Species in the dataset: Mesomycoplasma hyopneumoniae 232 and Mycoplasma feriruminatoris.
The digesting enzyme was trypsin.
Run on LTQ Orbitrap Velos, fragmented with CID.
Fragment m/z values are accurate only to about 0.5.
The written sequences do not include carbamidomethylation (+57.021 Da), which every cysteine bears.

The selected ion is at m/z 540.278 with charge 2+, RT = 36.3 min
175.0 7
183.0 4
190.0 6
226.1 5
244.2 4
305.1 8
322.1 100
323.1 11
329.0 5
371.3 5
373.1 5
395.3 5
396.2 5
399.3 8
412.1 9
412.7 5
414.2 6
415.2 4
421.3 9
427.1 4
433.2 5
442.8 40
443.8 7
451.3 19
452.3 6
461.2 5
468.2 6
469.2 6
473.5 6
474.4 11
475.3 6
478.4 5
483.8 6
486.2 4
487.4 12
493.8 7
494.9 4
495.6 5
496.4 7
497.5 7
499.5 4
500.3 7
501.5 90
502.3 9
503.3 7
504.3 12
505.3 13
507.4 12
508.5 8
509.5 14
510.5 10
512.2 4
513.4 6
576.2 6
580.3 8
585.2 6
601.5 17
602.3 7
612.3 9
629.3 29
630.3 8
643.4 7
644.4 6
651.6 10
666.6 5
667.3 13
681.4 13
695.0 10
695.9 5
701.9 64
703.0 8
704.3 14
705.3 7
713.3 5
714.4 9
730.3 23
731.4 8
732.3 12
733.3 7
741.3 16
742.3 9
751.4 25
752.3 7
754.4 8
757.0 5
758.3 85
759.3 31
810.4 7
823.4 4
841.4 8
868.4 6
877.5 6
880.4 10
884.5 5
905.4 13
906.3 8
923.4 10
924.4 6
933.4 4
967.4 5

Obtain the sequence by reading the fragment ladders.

Converting the precursor at m/z 540.278 (2+) to neutral mass gives 1078.541 Da.

In the y series, reading runs from the C-terminus and begins at water plus a proton (19.018):
y1 175.0: +156.0 = R
y2 322.1: +147.1 = F
y3 451.3: +129.2 = E
y4 580.3: +129.0 = E
y5 681.4: +101.1 = T
y6 810.4: +129.0 = E
y7 923.4: +113.0 = L/I
Gap from the last y ion to MH+: 156.1 = R

From the N-terminus, the b series, with one proton (1.007) as its origin:
b(n) 399.3: +398.3 = an unread stretch
b(n) 500.3: +101.0 = T
b(n) 629.3: +129.0 = E
b(n) 758.3: +129.0 = E
b(n) 905.4: +147.1 = F
Mass difference, last b ion to MH+ minus H2O: 156.1 = R

Record: peptide RLETEEFR, matched; mass 1078.541 Da, calculated. The masses do not tell L from I, so that choice is not read from the ladders.

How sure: 99%
Fragment matches:
y1: 175.0
y2-NH3: 305.1
y2: 322.1
a3: 371.3
b3: 399.3
y3-H2O: 433.2
y3: 451.3
y3 13C: 452.3
b4: 500.3
y4: 580.3
b5-NH3: 612.3
b5: 629.3
b5 13C: 630.3
y5: 681.4
a6: 730.3
b6-NH3: 741.3
b6-NH3 13C: 742.3
b6: 758.3
b6 13C: 759.3
y6: 810.4
b7: 905.4
y7: 923.4
y7 13C: 924.4